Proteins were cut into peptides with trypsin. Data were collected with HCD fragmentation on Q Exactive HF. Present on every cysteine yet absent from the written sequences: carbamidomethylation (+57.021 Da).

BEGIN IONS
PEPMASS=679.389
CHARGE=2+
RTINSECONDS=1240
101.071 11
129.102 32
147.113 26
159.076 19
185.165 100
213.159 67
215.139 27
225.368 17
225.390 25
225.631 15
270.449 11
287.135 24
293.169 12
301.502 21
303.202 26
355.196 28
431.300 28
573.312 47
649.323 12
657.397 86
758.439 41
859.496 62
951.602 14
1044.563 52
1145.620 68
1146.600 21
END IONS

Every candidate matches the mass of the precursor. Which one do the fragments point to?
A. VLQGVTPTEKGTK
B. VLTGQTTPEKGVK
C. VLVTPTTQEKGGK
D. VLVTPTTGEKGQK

Option B, VLTGQTTPEKGVK. Matched b and y ions by option: 4 for A, 10 for B, 4 for C and 4 for D.

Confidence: 0.99
What each peak is: 147.113 = y1 | 303.202 = y3 | 431.300 = y4 | 657.397 = y6 | 758.439 = y7 | 859.496 = y8 | 1044.563 = y10 | 1145.620 = y11 | 573.312 = y11++ | 213.159 = b2 | 129.102 = y1-H2O | 185.165 = a2 | 159.076 = internal TG | 215.139 = internal LT | 287.135 = internal TGQ | 355.196 = internal PEK | 101.071 = immonium Q